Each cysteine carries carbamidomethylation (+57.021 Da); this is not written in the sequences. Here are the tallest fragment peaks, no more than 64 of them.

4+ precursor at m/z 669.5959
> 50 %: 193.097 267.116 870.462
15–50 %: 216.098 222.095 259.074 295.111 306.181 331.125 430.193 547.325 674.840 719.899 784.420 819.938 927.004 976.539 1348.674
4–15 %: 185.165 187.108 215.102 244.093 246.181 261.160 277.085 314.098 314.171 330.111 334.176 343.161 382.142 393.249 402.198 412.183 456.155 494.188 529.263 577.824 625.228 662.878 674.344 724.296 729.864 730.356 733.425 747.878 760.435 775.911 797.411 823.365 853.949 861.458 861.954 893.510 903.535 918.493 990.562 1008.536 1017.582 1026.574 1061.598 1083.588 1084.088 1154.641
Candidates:
1. MYSQDVVITAENGLHTRPAAQFVK, 0.99
Modifications: none
Calculated monoisotopic mass: 2674.3537 Da
Share of listed intensity explained: 64%
Backbone bonds with an ion: 18 of 23
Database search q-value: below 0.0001
Taxon: Aliivibrio salmonicida
Neutral mass: 2674.354 Da
Fragment ions: 187.108 -> DV-CO internal | 215.102 -> DV internal | 216.098 -> SQ internal | 244.093 -> QD internal | 246.181 -> y2 | 261.160 -> y4 2+ | 267.116 -> a2 | 295.111 -> b2 | 306.181 -> y8 3+ | 314.171 -> DVV internal | 331.125 -> SQD internal | 343.161 -> QDV internal | 382.142 -> b3 | 393.249 -> y3 | 430.193 -> SQDV internal | 494.188 -> YSQD internal | 577.824 -> y10 2+ | 625.228 -> b5 | 662.878 -> y12 2+ | 719.899 -> y13 2+ | 724.296 -> b6 | 760.435 -> y7 | 775.911 -> y14-NH3 2+ | 784.420 -> y14 2+ | 819.938 -> y15 2+ | 823.365 -> b7 | 861.458 -> y16-H2O 2+ | 861.954 -> y16-NH3 2+ | 870.462 -> y16 2+ | 918.493 -> y17-NH3 2+ | 927.004 -> y17 2+ | 976.539 -> y18 2+ | 1017.582 -> y9 | 1083.588 -> y20 2+ | 1084.088 -> y20 2+ 13C | 1154.641 -> y10

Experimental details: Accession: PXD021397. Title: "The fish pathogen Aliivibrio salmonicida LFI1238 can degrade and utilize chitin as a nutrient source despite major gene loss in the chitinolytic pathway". The biological material was derived from Aliivibrio salmonicida LFI1238. Recorded for this sample: strain: LFI1238; medium: minimal medium with 1% beta-chitin as sole carbon source; time: mid-exponential phase. The proteins underwent trypsin digestion. Run on Q Exactive, fragmented with HCD.